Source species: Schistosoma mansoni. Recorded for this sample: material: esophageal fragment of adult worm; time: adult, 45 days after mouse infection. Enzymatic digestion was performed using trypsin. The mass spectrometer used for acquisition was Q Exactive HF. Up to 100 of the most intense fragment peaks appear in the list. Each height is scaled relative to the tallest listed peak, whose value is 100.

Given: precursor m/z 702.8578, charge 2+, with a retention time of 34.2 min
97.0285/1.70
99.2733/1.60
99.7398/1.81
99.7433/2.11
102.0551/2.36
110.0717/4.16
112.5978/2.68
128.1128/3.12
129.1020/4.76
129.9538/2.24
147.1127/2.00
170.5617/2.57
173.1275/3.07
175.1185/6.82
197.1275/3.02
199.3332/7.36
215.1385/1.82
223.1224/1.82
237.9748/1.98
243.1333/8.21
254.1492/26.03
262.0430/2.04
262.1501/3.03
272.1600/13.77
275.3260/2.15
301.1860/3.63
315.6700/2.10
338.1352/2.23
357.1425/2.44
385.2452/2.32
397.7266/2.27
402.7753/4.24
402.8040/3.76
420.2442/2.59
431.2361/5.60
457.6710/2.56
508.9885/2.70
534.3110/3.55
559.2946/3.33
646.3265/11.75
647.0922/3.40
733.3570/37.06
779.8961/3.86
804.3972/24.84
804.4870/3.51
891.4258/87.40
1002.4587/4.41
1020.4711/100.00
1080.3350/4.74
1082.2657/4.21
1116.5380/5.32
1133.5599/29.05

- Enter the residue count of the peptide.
  It has 13 residues.

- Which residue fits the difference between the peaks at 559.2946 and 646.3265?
  The observed gap, 87.0319, agrees with the residue mass of serine (S), 87.0320.

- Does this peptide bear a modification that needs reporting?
  No, nothing to report.

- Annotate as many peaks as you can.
  175.1185 [y1 +R]; 431.2361 [y3 +QQ]; 559.2946 [y4 +Q]; 646.3265 [y5 +S]; 733.3570 [y6 +S]; 804.3972 [y7 +A]; 891.4258 [y8 +S]; 1020.4711 [y9 +E]; 1133.5599 [y10 +L]; 272.1600 [b3 +ASL]; 385.2452 [b4 +L]; 1002.4587 [y9-H2O]; 1116.5380 [y10-NH3]; 254.1492 [b3-H2O]; 215.1385 [internal LE-CO]; 243.1333 [internal LE]; 102.0551 [imm(E)]

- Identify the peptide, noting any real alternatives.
  ASLLESASSQQQR, 0.99

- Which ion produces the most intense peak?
  Identity of m/z 1020.4711: y9 - the last 9 residues (ESASSQQQR), charge 1+.

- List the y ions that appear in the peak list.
  y1, y3, y4, y5, y6, y7, y8, y9 and y10.

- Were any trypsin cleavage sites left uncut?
  Count: 0.

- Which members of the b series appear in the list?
  b3 and b4.